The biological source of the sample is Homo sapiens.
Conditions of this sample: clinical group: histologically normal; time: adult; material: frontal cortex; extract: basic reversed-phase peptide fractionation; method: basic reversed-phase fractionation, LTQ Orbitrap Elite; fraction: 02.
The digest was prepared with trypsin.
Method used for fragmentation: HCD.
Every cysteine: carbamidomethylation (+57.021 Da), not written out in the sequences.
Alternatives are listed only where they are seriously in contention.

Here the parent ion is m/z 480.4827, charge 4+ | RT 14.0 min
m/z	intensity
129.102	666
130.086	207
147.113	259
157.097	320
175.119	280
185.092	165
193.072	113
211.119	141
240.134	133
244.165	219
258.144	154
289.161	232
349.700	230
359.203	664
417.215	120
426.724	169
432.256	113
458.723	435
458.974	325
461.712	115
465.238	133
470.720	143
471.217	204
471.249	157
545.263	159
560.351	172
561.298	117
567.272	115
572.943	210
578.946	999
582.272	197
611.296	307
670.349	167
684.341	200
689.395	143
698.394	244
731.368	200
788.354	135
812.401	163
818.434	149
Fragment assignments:
m/z 578.946: y(15)(3+)
m/z 129.102: y(1)-18
m/z 359.203: internal-TTR
m/z 458.723: y(16)(4+)
m/z 458.974: y(16)(4+) iso1
m/z 157.097: a(2)
m/z 611.296: y(16)(3+)
m/z 147.113: y(1)
m/z 130.086: y(1)-17
m/z 560.351: y(4)
m/z 185.092: b(2)
m/z 545.263: y(14)(3+)
m/z 258.144: a(3)
m/z 818.434: y(6)
m/z 689.395: y(5)
m/z 465.238: y(7)-18(2+)
m/z 567.272: y(9)(2+)
m/z 432.256: y(3)
Matches:
1. SPTTRGDAGEEEEKREK (99%)
Modifications: none
Monoisotopic mass: 1917.9028 Da
Share of listed intensity explained: 59%
Bonds covered: 9 of 16
Taxon: Homo sapiens
Measured neutral mass: 1917.902 Da